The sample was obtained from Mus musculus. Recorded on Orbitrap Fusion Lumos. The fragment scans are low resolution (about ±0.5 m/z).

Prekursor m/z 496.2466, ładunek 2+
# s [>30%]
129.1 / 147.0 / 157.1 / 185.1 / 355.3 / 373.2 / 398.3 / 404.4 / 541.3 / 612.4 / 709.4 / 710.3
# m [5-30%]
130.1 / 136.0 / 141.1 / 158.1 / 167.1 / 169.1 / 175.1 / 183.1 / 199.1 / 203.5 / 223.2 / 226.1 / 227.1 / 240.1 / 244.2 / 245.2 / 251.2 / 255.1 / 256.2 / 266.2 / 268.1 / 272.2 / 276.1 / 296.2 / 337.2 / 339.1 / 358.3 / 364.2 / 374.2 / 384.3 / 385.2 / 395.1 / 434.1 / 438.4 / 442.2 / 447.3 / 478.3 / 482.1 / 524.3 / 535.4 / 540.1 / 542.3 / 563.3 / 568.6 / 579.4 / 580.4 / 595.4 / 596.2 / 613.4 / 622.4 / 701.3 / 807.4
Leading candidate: LAPAVS(ph)PEK
Assignment confidence: confident, 99%
Alternative assignments: none close
PTMs: phosphorylation on S6
Formula: C41H71N10O16P
Theoretical neutral mass: 990.4787 Da
Error: -0.1 ppm
Source protein: Cystin-1 (Cys1, Q8R4T1)
Residues: 90-98
Measured neutral mass: 990.479 Da
Marked peaks: 147.0 -> y1 | 276.1 -> y2 | 373.2 -> y3 | 540.1 -> y4 | 710.3 -> y6 | 807.4 -> y7 | 404.4 -> y7 2+ | 185.1 -> b2 | 129.1 -> y1-H2O | 442.2 -> y4-H3PO4 | 541.3 -> y5-H3PO4 | 612.4 -> y6-H3PO4 | 709.4 -> y7-H3PO4 | 167.1 -> b2-H2O | 157.1 -> a2 | 447.3 -> precursor-H3PO4 2+ | 374.2 -> y3 13C | 542.3 -> y5-H3PO4 13C | 613.4 -> y6-H3PO4 13C